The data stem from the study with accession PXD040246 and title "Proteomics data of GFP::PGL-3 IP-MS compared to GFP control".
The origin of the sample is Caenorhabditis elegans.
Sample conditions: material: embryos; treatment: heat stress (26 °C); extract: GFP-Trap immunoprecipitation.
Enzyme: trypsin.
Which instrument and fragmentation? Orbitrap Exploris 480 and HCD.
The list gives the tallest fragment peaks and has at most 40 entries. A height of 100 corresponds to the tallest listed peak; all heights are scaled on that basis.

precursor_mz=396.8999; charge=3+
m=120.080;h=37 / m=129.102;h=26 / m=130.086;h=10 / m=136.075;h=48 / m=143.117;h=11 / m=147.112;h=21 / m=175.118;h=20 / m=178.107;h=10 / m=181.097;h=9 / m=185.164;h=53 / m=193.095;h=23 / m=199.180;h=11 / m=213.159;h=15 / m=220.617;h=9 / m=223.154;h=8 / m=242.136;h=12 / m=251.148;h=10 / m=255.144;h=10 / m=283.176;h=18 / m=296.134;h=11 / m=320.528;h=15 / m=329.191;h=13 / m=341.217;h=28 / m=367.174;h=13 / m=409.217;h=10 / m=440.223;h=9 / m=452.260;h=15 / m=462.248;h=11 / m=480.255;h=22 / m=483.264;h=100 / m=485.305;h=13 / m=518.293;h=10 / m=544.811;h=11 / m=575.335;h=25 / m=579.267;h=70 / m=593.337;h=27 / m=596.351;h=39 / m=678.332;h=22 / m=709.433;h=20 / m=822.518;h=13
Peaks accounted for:
175.118 y1 +R
329.191 y3 +PG
483.264 y5 +AT(-h2o)
242.136 y5^2+
596.351 y6 +I
709.433 y7 +L
822.518 y8 +I
320.528 y9^3+ +H
367.174 b4
480.255 b5 +I
593.337 b6 +L
462.248 b5-H2O
575.335 b6-H2O
452.260 a5
296.134 int GTH
409.217 int GTHI
Proposed sequence: AGTHILIAT(-h2o)PGR
Match probability: 85%
Other possibilities: anything else - 15%
PTMs: dehydration on T9 | Theoretical neutral mass: 1187.6775 Da | Error: +0.3 ppm | Matched intensity: 43% | Bond coverage: 7 of 11 | Protein: RNA helicase (vbh-1, Q65XX1) | Protein positions: 272-283 | Observed mass: 1187.678 Da